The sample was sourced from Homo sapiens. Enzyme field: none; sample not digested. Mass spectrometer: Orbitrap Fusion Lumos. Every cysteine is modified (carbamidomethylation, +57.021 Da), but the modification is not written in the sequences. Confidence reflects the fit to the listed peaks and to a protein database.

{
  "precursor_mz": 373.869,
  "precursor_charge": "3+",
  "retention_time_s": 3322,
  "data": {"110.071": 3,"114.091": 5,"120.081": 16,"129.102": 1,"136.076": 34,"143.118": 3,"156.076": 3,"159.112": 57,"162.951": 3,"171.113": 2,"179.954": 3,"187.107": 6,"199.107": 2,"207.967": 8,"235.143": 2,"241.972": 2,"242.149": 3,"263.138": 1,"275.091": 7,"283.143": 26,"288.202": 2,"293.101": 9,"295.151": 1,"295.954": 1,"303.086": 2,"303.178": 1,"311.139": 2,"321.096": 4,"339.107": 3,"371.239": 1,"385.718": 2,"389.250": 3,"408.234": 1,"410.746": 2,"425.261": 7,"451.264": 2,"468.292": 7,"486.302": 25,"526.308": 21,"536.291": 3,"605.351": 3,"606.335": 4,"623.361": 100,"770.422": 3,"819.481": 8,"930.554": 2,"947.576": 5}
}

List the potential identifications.
1) SVYFPTLRH (almost certain, 99%)

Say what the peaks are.
y1 = 156.08, y3 = 425.26, y4 = 526.31, y5 = 623.36, y6 = 770.42, y6^2+ = 385.72, b2 = 187.11, y2-17 = 295.15, y3-17 = 408.23, y5-18 = 605.35, y5-17 = 606.34, y5-18^2+ = 303.18, a2 = 159.11, internal-PT-28 = 171.11, internal-PT = 199.11, internal-VY-28 = 235.14, internal-VY = 263.14, internal-YF-28 = 283.14, internal-YF = 311.14, internal-TLR = 371.24, internal-PTLR = 468.29, H immonium = 110.07, F immonium = 120.08, Y immonium = 136.08

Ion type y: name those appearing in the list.
y1, y3, y4, y5 and y6.